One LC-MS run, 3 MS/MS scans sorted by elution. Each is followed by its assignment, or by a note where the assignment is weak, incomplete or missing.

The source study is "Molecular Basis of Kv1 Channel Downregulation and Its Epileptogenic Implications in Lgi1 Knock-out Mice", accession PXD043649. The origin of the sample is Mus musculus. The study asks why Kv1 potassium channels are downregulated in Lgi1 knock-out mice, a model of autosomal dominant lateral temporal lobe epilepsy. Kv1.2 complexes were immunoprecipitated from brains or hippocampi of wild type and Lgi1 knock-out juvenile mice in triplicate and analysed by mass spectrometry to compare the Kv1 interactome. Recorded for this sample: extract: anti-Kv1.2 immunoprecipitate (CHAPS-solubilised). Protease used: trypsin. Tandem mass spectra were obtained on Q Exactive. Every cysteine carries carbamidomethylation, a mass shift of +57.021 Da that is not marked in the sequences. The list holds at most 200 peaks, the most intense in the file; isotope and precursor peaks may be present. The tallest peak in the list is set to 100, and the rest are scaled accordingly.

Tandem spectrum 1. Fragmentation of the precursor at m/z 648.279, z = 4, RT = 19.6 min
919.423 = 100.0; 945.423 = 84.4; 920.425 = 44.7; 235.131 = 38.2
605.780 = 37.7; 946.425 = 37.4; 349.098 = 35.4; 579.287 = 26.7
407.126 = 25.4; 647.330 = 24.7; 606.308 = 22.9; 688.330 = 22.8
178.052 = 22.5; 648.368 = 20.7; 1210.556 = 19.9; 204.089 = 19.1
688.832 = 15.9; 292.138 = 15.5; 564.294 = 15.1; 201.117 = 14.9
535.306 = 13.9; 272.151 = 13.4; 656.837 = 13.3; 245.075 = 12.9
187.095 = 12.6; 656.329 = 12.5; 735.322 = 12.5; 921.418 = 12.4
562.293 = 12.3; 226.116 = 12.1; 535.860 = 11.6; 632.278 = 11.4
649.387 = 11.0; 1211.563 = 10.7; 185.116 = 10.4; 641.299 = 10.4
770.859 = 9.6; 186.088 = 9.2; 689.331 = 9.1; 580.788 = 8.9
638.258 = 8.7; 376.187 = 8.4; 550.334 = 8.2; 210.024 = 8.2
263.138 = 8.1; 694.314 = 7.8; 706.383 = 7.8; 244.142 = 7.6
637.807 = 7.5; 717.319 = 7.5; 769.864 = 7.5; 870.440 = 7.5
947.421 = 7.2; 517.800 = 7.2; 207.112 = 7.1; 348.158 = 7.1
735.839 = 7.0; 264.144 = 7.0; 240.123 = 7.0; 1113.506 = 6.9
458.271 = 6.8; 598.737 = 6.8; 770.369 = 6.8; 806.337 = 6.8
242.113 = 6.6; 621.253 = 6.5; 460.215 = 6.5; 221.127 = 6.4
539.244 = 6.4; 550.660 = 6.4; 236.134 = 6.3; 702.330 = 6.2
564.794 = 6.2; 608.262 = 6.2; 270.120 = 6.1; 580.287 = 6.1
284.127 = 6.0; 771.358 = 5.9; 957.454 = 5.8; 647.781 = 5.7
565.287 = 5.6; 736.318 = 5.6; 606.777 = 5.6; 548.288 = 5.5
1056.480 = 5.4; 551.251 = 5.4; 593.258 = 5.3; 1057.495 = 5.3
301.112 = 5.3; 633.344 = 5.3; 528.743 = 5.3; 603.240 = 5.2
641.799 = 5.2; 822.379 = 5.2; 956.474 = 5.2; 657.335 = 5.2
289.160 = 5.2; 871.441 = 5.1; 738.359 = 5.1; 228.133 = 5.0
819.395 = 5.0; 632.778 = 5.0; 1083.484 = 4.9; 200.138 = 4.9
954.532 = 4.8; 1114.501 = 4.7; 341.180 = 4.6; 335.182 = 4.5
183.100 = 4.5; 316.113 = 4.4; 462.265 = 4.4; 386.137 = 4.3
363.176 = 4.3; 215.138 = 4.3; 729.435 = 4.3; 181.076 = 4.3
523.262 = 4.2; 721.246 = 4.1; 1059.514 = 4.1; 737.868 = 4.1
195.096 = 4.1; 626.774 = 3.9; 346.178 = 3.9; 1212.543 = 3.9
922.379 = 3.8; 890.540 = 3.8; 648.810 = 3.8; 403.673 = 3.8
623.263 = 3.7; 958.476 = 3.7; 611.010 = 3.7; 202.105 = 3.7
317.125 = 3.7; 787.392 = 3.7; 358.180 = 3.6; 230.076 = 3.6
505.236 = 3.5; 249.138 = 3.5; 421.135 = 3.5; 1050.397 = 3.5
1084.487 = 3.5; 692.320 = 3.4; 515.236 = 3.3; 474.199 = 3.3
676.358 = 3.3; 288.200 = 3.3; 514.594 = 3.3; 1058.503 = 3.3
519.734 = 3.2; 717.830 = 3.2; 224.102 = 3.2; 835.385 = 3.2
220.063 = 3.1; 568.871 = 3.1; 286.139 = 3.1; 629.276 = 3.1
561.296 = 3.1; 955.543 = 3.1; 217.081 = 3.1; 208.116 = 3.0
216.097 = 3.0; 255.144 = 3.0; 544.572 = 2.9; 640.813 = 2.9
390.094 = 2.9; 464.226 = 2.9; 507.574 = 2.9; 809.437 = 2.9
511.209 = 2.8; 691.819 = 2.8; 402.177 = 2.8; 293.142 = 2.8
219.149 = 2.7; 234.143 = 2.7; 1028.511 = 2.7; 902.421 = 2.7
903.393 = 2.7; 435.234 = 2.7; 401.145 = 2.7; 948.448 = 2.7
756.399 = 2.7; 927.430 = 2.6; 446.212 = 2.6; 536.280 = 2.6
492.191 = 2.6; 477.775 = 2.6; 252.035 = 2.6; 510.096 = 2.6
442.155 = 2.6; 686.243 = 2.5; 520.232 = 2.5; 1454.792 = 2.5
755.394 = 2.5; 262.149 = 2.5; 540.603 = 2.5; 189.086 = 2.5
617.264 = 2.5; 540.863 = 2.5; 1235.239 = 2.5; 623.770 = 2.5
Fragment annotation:
- 435.234: y3 +YPR
- 579.287: y5 +GS
- 694.314: y6 +D
- 822.379: y7 +Q
- 919.423: y8 +P
- 460.215: y8++
- 1056.480: y9 +H
- 528.743: y9++
- 1113.506: y10 +G
- 1210.556: y11 +P
- 605.780: y11++
- 641.299: y12++ +A
- 691.819: y13++ +T
- 770.859: y15++ +AS
- 835.385: y16++ +E
- 348.158: b3 +TVM[Oxidation]
- 621.253: b6 +SGE
- 806.337: b8 +NA
- 1050.397: b10 +DE
- 255.144: y2-NH3
- 505.236: y4-NH3
- 519.734: y9-H2O++
- 474.199: b5-H2O
- 603.240: b6-H2O
- 593.258: a6
- 632.278: parent-CH4SO++++
- 226.116: internal-APG
- 292.138: internal-PGH
- 301.112: internal-GEN
- 316.113: internal-ADE
- 363.176: internal-HPQ
- 421.135: internal-M[Oxidation]SGE
- 293.142: internal-PGH isotope
- 520.232: y9-H2O++ isotope
- 580.287: y5 isotope
- 641.799: y12++ isotope
- 692.320: y13++ isotope
- 771.358: y15++ isotope
- 920.425: y8 isotope
- 1114.501: y10 isotope
- 1211.563: y11 isotope
Best candidate: TVM[Oxidation]SGENADEASTAPGHPQDGSYPR
Match probability: 0.99
Other candidates: n/a
Chemical formula: C105H160N32O43S
Backbone bonds with an ion: 15 of 24
Species: Mus musculus
Order taken from the database: T1-M3, S4-E6, N7-A8, A11-S12, G21-S22, Y23-R25

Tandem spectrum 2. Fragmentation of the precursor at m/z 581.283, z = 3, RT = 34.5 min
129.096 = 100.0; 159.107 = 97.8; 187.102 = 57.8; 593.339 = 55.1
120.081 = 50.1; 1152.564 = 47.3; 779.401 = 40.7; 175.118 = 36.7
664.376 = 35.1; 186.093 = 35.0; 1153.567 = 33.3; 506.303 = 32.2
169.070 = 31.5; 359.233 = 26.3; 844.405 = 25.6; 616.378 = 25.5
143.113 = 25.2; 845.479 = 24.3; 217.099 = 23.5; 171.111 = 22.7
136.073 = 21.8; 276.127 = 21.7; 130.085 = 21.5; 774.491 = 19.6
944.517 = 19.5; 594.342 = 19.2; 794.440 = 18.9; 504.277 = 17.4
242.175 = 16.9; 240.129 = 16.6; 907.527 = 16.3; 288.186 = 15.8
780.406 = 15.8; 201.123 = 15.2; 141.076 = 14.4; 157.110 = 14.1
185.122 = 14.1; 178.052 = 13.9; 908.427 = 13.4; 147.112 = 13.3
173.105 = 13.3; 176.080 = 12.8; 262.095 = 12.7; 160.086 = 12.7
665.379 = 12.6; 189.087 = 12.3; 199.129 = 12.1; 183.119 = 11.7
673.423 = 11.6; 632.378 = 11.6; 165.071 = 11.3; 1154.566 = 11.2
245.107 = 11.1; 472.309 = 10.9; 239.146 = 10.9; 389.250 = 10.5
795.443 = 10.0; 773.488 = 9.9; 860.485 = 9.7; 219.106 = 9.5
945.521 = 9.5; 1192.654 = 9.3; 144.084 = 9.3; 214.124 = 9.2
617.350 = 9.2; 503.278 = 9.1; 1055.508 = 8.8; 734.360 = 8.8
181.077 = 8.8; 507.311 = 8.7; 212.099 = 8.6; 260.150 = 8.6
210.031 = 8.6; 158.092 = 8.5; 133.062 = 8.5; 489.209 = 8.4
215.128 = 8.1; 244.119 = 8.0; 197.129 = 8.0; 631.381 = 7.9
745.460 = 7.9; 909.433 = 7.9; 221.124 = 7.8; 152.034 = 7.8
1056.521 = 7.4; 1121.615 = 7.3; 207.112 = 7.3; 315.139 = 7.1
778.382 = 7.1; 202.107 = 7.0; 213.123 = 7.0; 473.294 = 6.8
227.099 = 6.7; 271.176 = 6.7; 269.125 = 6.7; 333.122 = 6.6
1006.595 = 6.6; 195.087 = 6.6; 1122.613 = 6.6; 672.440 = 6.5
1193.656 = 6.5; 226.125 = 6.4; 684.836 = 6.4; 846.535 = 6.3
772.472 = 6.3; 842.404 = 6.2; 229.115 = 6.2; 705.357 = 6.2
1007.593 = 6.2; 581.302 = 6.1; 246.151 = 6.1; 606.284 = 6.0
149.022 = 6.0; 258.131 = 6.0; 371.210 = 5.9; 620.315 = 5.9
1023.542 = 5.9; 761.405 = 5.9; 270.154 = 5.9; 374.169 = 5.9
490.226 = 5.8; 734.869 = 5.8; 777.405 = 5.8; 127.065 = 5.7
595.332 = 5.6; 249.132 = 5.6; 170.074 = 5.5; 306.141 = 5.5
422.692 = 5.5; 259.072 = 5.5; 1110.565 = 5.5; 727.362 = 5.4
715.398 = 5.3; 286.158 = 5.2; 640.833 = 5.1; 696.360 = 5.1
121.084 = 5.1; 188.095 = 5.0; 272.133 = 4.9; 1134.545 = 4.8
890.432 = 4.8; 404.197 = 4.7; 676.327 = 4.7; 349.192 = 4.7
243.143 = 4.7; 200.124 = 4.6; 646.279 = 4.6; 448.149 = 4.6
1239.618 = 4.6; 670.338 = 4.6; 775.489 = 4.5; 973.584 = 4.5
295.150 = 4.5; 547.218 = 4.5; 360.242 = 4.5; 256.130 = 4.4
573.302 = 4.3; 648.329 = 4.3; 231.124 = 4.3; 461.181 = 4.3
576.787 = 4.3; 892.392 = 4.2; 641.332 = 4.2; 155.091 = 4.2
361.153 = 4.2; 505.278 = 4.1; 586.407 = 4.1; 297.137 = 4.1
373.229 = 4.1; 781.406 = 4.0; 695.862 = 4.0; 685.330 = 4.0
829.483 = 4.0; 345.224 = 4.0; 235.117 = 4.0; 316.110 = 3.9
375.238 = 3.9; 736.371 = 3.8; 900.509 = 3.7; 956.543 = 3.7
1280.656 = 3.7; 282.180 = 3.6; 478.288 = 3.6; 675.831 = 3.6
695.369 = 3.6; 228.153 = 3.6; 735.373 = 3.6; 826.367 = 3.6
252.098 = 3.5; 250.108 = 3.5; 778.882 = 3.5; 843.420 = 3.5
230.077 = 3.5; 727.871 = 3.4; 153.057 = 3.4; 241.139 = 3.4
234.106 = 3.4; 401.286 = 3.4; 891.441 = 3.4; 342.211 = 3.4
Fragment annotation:
- 175.118: y1 +R
- 506.303: y4 +FAL
- 593.339: y5 +S
- 664.376: y6 +A
- 779.401: y7 +D
- 1055.508: y9 +FE
- 1152.564: y10 +P
- 576.787: y10++
- 1280.656: y11 +K
- 640.833: y11++
- 778.382: y13++ +M[Oxidation]Q
- 842.404: y14++ +Q
- 333.122: b3 +GQM[Oxidation]
- 461.181: b4 +Q
- 271.176: y2-NH3
- 342.211: y3-NH3
- 890.432: y8-H2O
- 1134.545: y10-H2O
- 695.862: y12-H2O++
- 269.125: b3-CH4SO
- 158.092: a2
- 306.141: internal-ASF
- 374.169: internal-PFE
- 404.197: internal-M[Oxidation]QK
- 120.081: imm F
- 121.084: imm F isotope
- 594.342: y5 isotope
- 641.332: y11++ isotope
- 665.379: y6 isotope
- 696.360: y12-H2O++ isotope
- 778.882: y13++ isotope
- 780.406: y7 isotope
- 781.406: y7 2nd isotope
- 891.441: y8-H2O isotope
- 1153.567: y10 isotope
- 1154.566: y10 2nd isotope
Best candidate: GQM[Oxidation]QKPFEDASFALR with an M+1 precursor
Match probability: 0.80
Other candidates: GQM[Oxidation]EKPFEDASFALR - 0.05
The evidence is split between these peptides.

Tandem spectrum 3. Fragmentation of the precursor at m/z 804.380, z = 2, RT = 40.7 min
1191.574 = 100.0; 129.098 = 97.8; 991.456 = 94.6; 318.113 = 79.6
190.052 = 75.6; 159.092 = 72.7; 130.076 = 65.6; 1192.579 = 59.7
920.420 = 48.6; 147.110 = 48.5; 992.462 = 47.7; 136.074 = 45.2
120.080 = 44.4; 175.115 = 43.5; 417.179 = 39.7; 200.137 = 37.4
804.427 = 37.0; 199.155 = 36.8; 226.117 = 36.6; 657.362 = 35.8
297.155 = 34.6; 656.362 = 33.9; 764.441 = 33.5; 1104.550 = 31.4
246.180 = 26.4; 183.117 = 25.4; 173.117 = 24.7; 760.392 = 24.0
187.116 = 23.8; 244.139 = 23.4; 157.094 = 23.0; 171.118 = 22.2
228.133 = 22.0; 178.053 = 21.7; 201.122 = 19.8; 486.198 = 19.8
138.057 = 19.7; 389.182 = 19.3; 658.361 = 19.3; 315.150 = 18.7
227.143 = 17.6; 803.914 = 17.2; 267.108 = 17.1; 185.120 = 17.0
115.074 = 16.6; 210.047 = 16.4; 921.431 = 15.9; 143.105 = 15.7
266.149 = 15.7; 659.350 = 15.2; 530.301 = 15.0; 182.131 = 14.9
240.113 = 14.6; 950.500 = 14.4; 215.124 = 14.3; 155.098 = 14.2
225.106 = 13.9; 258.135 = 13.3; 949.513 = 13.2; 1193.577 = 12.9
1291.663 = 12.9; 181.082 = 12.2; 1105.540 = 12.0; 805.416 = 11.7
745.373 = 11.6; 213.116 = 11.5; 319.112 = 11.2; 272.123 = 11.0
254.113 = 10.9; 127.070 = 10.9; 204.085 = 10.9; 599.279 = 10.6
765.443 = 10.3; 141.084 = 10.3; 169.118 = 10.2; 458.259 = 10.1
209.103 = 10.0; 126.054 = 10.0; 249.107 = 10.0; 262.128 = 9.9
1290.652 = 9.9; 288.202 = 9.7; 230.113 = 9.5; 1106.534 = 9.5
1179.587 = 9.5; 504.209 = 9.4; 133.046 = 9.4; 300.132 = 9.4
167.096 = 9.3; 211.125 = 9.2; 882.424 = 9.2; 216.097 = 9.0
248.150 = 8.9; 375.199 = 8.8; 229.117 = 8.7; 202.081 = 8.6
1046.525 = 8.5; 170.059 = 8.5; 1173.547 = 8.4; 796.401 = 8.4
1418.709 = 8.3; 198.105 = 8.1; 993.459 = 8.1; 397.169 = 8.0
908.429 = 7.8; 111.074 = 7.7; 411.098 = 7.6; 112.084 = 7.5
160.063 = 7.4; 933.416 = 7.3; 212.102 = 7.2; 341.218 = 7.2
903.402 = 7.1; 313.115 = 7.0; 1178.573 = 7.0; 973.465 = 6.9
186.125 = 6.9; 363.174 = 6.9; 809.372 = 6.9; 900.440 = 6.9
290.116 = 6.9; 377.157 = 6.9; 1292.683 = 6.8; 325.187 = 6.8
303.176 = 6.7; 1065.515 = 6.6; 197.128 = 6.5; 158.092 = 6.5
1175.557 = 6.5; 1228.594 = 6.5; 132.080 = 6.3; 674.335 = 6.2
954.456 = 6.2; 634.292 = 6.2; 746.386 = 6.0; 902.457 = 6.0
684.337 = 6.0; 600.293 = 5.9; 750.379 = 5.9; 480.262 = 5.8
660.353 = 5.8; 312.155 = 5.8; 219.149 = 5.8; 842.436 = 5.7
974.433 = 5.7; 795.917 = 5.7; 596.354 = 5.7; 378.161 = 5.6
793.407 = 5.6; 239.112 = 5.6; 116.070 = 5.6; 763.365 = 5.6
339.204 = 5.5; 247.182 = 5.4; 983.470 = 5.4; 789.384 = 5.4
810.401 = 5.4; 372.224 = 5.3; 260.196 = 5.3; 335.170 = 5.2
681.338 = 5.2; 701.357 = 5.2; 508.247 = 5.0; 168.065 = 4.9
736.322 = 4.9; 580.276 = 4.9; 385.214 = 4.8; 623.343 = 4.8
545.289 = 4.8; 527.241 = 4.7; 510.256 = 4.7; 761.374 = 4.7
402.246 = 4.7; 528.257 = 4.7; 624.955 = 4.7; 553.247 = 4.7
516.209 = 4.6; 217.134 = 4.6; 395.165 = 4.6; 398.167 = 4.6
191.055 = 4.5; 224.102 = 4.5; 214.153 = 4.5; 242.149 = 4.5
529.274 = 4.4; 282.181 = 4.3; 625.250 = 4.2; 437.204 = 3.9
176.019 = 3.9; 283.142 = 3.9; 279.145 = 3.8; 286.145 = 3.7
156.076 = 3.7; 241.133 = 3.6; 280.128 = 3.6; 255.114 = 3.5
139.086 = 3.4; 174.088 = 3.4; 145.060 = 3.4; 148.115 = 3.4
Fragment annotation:
- 175.115: y1 +R
- 288.202: y2 +L
- 402.246: y3 +N
- 530.301: y4 +Q
- 659.350: y5 +E
- 760.392: y6 +T
- 920.420: y7 +C
- 991.456: y8 +A
- 1104.550: y9 +I
- 1191.574: y10 +S
- 1290.652: y11 +V
- 1418.709: y12 +Q
- 190.052: b1 +[Acetyl]-M[Oxidation]
- 318.113: b2 +Q
- 417.179: b3 +V
- 504.209: b4 +S
- 158.092: y1-NH3
- 385.214: y3-NH3
- 903.402: y7-NH3
- 973.465: y8-H2O
- 974.433: y8-NH3
- 1173.547: y10-H2O
- 254.113: b2-CH4SO
- 486.198: b4-H2O
- 599.279: b5-H2O
- 290.116: a2
- 389.182: a3
- 191.055: b1 isotope
- 255.114: b2-CH4SO isotope
- 660.353: y5 isotope
- 921.431: y7 isotope
- 992.462: y8 isotope
- 993.459: y8 2nd isotope
- 1192.579: y10 isotope
- 1193.577: y10 2nd isotope
- 1291.663: y11 isotope
Best candidate: [Acetyl]-M[Oxidation]QVSIACTEQNLR
Match probability: 0.99
Other candidates: n/a
Chemical formula: C64H110N20O24S2
Backbone bonds with an ion: 12 of 12
Species: Mus musculus
Order taken from the database: none